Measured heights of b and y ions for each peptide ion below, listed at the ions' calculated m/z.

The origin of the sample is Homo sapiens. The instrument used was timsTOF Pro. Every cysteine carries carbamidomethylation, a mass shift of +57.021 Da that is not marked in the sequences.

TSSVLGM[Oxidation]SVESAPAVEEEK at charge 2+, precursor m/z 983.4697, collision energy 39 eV
405.198 86 y3
534.241 71 y4
692.328 64 b7
801.399 40 y7
872.436 63 y8
959.468 100 y9
1274.611 24 y12

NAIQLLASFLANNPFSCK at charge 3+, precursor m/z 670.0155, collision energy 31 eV
319.652 100 y5^2
394.175 39 y3
540.314 32 b5
638.297 38 y5
734.866 35 y13^2
752.340 32 y6
791.408 37 y14^2
811.467 33 b8
866.383 42 y7
937.420 46 y8
958.536 45 b9
1050.504 36 y9

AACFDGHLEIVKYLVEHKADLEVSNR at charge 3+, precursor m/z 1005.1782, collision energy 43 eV
649.328 55 y11^2
809.408 100 b14^2
836.936 72 y14^2
858.943 40 b15^2
900.984 75 y15^2
950.518 65 y16^2
1001.415 40 b9